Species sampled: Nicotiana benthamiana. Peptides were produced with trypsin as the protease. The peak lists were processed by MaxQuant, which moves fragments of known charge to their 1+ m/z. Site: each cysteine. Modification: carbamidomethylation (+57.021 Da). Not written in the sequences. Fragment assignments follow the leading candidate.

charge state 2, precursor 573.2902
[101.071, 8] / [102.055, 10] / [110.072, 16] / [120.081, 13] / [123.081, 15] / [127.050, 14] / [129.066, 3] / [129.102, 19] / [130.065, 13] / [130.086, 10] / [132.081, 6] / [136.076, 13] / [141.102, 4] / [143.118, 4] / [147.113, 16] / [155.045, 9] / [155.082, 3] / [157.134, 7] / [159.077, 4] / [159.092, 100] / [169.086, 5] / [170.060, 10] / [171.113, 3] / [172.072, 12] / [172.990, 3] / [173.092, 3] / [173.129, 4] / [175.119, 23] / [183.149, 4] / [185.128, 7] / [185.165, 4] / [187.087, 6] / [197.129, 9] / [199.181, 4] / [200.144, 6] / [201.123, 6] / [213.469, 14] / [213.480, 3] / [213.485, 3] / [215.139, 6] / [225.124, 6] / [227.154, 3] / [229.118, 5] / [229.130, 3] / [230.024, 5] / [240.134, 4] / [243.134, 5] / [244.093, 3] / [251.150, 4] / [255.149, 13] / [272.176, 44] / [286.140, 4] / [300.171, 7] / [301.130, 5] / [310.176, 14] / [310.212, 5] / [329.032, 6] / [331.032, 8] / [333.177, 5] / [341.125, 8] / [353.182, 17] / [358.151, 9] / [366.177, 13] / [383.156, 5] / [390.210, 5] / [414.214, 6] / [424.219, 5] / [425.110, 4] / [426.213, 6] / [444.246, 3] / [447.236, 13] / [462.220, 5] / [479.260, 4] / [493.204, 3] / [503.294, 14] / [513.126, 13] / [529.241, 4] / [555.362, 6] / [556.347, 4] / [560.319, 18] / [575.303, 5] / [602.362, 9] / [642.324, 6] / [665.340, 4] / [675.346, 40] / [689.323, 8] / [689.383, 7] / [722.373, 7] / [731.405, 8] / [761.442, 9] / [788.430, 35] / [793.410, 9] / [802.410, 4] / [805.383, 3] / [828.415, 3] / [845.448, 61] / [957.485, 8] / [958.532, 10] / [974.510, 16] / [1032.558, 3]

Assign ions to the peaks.
147.113 is y1 +K, 310.176 is y2 +Y, 447.236 is y3 +H, 560.319 is y4 +L, 675.346 is y5 +D, 788.430 is y6 +L, 974.510 is y7 +W, 172.072 is b2 +GN, 358.151 is b3 +W, 129.102 is y1-H2O, 130.086 is y1-NH3, 957.485 is y7-NH3, 155.045 is b2-NH3, 341.125 is b3-NH3, 366.177 is DLH internal, 414.214 is NWL internal, 479.260 is LDLH internal, 529.241 is NWLD internal, 110.072 is imm(H), 136.076 is imm(Y), 159.092 is imm(W)

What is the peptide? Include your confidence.
GNWLDLHYK
Match confidence: 0.99

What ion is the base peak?
m/z 159.092 = imm(W); the immonium ion of tryptophan.